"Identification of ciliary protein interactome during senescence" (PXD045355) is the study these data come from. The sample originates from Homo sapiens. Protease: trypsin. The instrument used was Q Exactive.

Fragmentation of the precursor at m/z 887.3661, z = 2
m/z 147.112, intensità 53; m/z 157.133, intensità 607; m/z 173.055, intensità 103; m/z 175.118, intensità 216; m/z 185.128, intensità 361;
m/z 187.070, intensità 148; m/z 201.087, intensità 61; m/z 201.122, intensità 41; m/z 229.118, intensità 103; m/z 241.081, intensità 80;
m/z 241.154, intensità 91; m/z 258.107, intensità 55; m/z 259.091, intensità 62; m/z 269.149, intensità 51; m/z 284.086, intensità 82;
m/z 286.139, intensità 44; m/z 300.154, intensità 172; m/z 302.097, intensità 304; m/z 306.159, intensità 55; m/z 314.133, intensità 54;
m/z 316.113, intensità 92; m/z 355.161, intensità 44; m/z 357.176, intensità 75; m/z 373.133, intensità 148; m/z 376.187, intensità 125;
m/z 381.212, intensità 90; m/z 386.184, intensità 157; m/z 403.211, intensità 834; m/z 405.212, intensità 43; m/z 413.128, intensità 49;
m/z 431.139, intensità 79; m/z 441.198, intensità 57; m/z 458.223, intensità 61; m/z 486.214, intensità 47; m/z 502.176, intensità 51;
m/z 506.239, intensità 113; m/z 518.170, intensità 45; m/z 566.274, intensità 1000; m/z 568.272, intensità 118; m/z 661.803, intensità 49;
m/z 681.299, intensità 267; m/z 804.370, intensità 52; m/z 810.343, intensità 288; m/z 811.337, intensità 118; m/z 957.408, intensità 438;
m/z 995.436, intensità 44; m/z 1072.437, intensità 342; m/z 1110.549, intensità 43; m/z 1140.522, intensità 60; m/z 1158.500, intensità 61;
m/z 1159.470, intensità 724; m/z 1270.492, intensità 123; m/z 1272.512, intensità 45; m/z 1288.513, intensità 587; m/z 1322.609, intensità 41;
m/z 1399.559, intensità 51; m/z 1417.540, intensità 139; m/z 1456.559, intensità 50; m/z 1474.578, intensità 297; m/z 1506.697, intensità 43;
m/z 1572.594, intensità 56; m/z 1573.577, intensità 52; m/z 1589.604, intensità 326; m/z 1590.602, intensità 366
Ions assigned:
157.133,a2
173.055,int DG
175.118,y1
185.128,b2
187.070,int GE
201.122,int LD-CO
229.118,int LD
241.081,int EE-H2O
259.091,int EE
284.086,int DGE-H2O
286.139,int LDG
300.154,b3
302.097,int DGE
306.159,y2
316.113,int GEE
357.176,b4
386.184,y3-NH3
403.211,y3
431.139,int DGEE
458.223,a5
486.214,b5
566.274,y4
681.299,y5
810.343,y6
957.408,y7
1072.437,y8
1159.470,y9
1270.492,y10-H2O
1288.513,y10
1417.540,y11
1456.559,y12-H2O
1474.578,y12
1589.604,y13
1590.602,y13 13C
Ranked matches:
1. ALDGEESDFEDYPMR | 0.99
Chemical formula: C75H108N18O30S | Cleavages seen: 13 of 14 | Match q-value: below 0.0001 | Protein: Spindle and kinetochore-associated protein 3 (SKA3, Q8IX90) | Order not fixed by the main ion series: A1-L2